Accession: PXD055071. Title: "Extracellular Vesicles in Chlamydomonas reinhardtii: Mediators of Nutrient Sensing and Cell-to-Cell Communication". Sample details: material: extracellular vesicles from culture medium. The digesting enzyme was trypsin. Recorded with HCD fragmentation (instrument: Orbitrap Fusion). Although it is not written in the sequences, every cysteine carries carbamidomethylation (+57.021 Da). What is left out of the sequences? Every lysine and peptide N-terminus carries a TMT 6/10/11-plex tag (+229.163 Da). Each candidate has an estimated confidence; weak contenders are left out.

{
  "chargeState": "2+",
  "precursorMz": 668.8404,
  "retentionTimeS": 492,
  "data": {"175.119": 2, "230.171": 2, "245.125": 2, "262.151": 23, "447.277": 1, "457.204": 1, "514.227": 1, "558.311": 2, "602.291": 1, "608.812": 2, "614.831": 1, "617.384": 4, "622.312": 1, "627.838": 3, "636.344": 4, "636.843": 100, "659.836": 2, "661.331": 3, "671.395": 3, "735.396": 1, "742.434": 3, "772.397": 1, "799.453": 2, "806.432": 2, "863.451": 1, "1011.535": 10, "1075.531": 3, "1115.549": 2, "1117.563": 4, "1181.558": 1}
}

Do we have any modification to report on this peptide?
Reportable modification: yes; oxidation on M4.

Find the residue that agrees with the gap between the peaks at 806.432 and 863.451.
Here the gap is 57.019, a match for glycine (G) with its residue mass of 57.021.

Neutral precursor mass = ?
The neutral mass is 1335.666 Da, from (m/z − 1.00728) × 2.

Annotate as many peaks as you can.
y1 (175.119) | y2 (262.151) | y6 (602.291) | b4 (622.312) | b5 (735.396) | b6 (806.432) | b7 (863.451) | b9 (1075.531) | y2-17 (245.125) | y4-17 (457.204) | y5-17 (514.227) | b4-64 (558.311) | b5-64 (671.395) | b6-64 (742.434) | b7-64 (799.453) | b9-64 (1011.535) | a3 (447.277) | p-64^2 (636.843) | p-18^2 (659.836) | whole tag (230.171)

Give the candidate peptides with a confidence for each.
GTSM(ox)IAGPDSR (confident, 99%)

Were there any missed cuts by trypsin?
The peptide contains none.

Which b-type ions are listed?
b4, b5, b6, b7 and b9.